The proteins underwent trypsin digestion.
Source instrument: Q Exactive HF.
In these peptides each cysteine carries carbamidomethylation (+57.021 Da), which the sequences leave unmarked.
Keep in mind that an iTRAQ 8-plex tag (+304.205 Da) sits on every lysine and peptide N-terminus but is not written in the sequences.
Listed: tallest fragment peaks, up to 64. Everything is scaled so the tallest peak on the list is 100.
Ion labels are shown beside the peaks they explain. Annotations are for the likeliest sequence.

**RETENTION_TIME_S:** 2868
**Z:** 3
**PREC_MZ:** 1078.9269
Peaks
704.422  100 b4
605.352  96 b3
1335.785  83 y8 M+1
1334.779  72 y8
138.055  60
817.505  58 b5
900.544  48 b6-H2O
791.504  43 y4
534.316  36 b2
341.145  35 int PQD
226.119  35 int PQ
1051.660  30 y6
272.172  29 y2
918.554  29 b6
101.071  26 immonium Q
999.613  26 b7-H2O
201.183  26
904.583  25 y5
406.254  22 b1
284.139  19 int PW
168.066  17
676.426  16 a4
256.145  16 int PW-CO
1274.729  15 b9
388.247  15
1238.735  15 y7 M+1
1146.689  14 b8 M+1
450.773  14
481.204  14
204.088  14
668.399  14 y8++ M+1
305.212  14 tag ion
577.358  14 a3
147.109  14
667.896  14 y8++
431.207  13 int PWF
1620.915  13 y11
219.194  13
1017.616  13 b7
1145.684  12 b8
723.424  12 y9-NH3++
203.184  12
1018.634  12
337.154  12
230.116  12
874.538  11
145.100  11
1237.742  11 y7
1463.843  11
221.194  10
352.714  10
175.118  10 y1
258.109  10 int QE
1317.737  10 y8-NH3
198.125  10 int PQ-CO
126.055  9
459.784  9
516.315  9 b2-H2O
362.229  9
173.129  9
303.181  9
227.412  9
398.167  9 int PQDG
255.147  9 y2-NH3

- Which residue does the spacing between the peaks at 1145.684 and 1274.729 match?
  A difference of 129.045 is observed; it matches glutamate (E), residue mass 129.043.

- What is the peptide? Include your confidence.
  TQAVLTVQEPQDGTQPWFISKPR (very high)